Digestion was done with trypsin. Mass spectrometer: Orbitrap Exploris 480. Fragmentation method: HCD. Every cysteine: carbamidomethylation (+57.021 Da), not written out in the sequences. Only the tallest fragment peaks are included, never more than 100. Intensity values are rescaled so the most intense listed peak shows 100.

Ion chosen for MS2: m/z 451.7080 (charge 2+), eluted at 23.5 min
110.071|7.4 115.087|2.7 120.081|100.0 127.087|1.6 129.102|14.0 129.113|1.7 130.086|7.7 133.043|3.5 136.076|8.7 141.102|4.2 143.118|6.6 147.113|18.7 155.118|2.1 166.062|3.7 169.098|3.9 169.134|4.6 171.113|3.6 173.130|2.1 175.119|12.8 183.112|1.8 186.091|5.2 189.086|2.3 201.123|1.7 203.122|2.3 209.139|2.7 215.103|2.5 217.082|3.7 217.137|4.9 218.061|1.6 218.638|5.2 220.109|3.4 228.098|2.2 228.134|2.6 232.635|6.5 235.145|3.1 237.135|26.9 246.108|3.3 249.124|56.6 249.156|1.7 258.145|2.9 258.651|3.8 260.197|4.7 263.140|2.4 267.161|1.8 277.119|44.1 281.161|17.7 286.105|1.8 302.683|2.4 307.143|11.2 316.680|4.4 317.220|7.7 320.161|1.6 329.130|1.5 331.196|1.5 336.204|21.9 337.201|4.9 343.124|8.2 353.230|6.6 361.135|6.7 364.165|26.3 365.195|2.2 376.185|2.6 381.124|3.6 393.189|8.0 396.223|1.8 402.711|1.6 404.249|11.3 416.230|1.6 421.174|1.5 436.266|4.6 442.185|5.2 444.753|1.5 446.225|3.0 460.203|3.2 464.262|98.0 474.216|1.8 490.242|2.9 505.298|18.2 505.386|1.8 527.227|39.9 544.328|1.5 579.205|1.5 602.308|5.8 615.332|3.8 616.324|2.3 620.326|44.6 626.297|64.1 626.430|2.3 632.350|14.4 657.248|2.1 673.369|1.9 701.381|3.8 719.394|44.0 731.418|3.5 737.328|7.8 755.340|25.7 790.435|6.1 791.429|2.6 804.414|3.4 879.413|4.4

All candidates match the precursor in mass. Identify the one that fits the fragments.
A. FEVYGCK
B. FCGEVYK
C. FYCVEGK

The answer is A. Series b and y, matched ions: 8 for A, 2 for B and 2 for C.

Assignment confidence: 99%
What each peak is:
147.11	y1
307.14	y2
364.17	y3
527.23	y4
626.30	y5
755.34	y6
277.12	b2
376.19	b3
129.10	y1-H2O
130.09	y1-NH3
737.33	y6-H2O
249.12	a2
218.06	internal GC
235.15	internal VY-CO
263.14	internal VY
320.16	internal VYG
381.12	internal YGC
120.08	immonium F
133.04	immonium C(cam)
136.08	immonium Y
Likely also present: VHVQPAVDTSGIK, 3+, precursor 450.92. Ions: b2 237.14, y2 260.20, y3 317.22, b3 336.20, y4 404.25, b4 464.26, y5 505.30, y6 620.33, b6 632.35, y7 719.39, b7 731.42, y8 790.44